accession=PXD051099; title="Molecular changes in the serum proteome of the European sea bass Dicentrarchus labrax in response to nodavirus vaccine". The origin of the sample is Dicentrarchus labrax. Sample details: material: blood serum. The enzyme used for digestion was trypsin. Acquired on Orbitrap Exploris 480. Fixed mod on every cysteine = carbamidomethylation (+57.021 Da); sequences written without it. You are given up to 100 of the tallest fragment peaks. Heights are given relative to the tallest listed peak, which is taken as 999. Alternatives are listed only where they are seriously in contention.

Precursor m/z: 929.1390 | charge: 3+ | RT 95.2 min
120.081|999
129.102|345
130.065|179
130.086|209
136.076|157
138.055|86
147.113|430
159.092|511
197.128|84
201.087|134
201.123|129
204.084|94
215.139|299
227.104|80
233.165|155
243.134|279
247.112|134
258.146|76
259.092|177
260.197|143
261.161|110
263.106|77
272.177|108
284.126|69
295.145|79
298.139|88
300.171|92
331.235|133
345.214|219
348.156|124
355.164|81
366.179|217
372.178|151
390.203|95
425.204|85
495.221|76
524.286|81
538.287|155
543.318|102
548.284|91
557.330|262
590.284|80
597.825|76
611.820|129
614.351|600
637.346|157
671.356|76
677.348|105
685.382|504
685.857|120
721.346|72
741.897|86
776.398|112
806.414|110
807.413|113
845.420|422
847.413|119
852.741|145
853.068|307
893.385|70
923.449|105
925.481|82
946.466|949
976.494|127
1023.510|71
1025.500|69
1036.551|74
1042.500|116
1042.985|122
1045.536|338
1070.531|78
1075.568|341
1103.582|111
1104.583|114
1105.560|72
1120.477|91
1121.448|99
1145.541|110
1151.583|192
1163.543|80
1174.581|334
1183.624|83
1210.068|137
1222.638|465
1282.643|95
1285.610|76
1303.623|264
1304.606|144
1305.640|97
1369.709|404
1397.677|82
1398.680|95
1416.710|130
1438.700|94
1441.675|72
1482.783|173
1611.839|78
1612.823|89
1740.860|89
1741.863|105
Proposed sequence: WLTVHPQNVFFLEEVTCAGPEALK
Estimated confidence: almost certain, 99%
Next best: none
Error: +0.2 ppm
Share of listed intensity explained: 68%
Backbone bonds with an ion: 17 of 23
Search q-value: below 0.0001
From protein: LRRCT domain-containing protein (LOC127367923, A0A8P4KNU1)
Position in protein: 296-319
Species: Dicentrarchus labrax
Measured neutral mass: 2784.395 Da
Order not shown by the fragments: W1-L2, T3-H5, P6-N8, P20-E21
Peak labels: immonium F 120.081; y1-H2O 129.102; y1-NH3 130.086; y1 147.113; immonium W 159.092; internal LT-H2O 197.128; internal EA 201.087; internal TV 201.123; internal LT 215.139; internal PE 227.104; internal FL-CO 233.165; internal LE 243.134; internal EE 259.092; y2 260.197; internal FL 261.161; a2 272.177; internal GPE 284.126; internal FF 295.145; internal PEA 298.139; b2 300.171; y3 331.235; internal AGPE 355.164; internal LEE 372.178; internal FLE 390.203; b9++ 538.287; y5 557.330; b10++ 611.820; y6 614.351; b5 637.346; y7 685.382; b12++ 741.897; b13++ 806.414; y8 845.420; y15-NH3++ 847.413; y9 946.466; b8 976.494; b17-NH3++ 1042.500; y10 1045.536; b9 1075.568; y11 1174.581; b10 1222.638; y12-H2O 1285.610; y12 1303.623; b11 1369.709; y13-H2O 1398.680; y13 1416.710; b12 1482.783; b13 1611.839; b14 1740.860; b14 13C 1741.863
Further peaks fit a co-eluting peptide: DLHEEDYFALIQFDDRIDSWQK (3+, m/z 928.44): b3 366.179; b4 495.221; y4 548.284; y6 776.398